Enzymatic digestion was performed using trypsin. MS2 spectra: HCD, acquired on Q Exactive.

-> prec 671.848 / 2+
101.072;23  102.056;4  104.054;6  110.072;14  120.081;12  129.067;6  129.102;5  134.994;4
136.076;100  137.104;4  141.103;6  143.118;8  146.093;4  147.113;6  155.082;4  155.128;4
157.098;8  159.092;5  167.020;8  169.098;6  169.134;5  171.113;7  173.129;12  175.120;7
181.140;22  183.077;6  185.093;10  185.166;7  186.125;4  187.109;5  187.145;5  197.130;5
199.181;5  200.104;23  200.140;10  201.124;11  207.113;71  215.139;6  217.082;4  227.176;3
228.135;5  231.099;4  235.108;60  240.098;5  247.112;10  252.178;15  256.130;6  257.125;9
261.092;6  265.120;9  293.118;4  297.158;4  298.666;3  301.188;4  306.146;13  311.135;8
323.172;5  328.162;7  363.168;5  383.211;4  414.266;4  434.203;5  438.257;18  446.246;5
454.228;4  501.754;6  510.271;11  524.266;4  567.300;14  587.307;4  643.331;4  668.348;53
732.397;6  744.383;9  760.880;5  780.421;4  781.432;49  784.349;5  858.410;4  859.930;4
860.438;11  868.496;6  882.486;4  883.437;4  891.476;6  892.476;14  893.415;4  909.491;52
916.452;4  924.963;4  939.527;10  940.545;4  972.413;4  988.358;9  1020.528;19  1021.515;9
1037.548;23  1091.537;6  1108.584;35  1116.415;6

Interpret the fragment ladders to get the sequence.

The precursor at m/z 671.848, charge 2+, has a neutral mass of 1341.681 Da.

y ladder, read from the C-terminal end, beginning with water plus a proton (19.018):
y1 181.140: +162.122 = R(+6.02)
y2 252.178: +71.038 = A
y3 438.257: +186.079 = W
y4 567.300: +129.043 = E
y5 668.348: +101.048 = T
y6 781.432: +113.084 = L/I
y7 909.491: +128.059 = Q
y8 1037.548: +128.057 = Q
y9 1108.584: +71.036 = A
Spacing between the final y ion and MH+: 234.10 = perhaps A + Y, or F + S, or H + P (order unknown)

Beginning at a proton (1.007), read the b ions from the N-terminus:
b2 235.108: +234.101 = perhaps A + Y, or F + S, or H + P (order unknown)
b3 306.146: +71.038 = A
b4 434.203: +128.057 = Q

Putting the steps together: [234.101 Da]AQQLTEWAR[Label:13C(6)]. This is not a full sequence. Mass does not tell L from I, so L stands for either.

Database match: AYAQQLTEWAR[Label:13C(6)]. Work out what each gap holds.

234.101: AY, 234.100 by calculation
Its calculated mass is 1341.677 Da, and the precursor gives 1341.681.

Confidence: very strong, 99%
Peak identities:
101.072	immonium Q
102.056	immonium E
136.076	immonium Y
159.092	immonium W
181.140	y1
187.145	internal-LT-CO
197.130	internal-LT-H2O
200.104	internal-AQ
207.113	a2
215.139	internal-LT
231.099	internal-TE
235.108	b2
252.178	y2
257.125	internal-QQ
306.146	b3
328.162	internal-AQQ
363.168	internal-YAQ
434.203	b4
438.257	y3
446.246	y7-H2O(2+)
510.271	y8-H2O(2+)
567.300	y4
668.348	y5
781.432	y6
891.476	y7-H2O
909.491	y7
1020.528	y8-NH3
1037.548	y8
1108.584	y9